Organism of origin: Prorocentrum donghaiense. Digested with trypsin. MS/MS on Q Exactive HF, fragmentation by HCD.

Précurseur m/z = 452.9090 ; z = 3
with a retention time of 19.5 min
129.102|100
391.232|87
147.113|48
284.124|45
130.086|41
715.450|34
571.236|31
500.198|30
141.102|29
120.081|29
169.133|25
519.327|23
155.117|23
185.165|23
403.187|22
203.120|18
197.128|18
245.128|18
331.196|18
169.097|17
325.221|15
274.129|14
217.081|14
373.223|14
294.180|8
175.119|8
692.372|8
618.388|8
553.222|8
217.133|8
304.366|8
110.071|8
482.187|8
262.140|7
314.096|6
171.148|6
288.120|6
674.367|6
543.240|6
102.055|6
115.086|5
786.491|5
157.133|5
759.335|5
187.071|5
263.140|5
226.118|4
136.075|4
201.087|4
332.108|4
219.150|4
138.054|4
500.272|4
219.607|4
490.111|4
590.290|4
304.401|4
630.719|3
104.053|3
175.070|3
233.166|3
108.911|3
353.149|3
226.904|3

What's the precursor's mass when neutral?
1355.705 Da; that is (m/z − 1.00728) times 3.

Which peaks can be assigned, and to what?
147.113 (y1 +K) | 294.180 (y2 +F) | 391.232 (y3 +P) | 519.327 (y4 +K) | 715.450 (y6 +PV) | 786.491 (y7 +A) | 169.097 (b2 +PA) | 284.124 (b3 +D) | 500.198 (b5 +SE) | 571.236 (b6 +A) | 129.102 (y1-H2O) | 130.086 (y1-NH3) | 373.223 (y3-H2O) | 353.149 (b4-H2O) | 482.187 (b5-H2O) | 553.222 (b6-H2O) | 141.102 (a2) | 543.240 (a6) | 169.133 (int(PV-CO)) | 187.071 (int(AD)) | 197.128 (int(PV)) | 201.087 (int(EA)) | 217.081 (int(SE)) | 217.133 (int(PF-CO)) | 245.128 (int(PF)) | 288.120 (int(SEA)) | 314.096 (int(DSE-H2O)) | 325.221 (int(PVK)) | 332.108 (int(DSE)) | 102.055 (imm(E)) | 120.081 (imm(F))

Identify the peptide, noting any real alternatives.
PADSEAAPVKPFK (99%)

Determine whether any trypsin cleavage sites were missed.
None present.

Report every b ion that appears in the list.
b2, b3, b5 and b6.

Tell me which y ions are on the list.
y1, y2, y3, y4, y6 and y7.